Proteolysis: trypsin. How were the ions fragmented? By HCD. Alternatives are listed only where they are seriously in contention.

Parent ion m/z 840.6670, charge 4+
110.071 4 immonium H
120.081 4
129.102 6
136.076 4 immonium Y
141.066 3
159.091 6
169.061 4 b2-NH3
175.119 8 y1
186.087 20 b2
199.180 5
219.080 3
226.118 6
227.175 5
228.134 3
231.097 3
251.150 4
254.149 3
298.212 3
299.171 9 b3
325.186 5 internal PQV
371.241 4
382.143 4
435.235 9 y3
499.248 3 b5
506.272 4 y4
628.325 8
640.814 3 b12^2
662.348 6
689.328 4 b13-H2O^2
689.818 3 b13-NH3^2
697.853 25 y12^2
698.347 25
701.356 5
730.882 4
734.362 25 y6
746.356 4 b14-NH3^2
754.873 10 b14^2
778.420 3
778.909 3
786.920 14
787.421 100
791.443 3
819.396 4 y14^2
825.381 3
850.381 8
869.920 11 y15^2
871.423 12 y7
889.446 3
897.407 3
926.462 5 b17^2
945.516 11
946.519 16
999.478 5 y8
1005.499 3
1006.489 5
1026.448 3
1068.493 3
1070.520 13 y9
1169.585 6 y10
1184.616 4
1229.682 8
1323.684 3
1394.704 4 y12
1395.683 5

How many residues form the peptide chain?
It contains 30 residues.

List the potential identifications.
ANLAEIQHQSTSDLLTENPQVAQHPMAPYR
Chance of being right: 99%
Competing matches: none found

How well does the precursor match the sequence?
Taking 840.6664 as the calculated m/z, the error equals +0.7 ppm.

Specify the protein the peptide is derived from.
RIB43A-like with coiled-coils protein 1 (RIBC1, Q8N443), residues 239 to 268.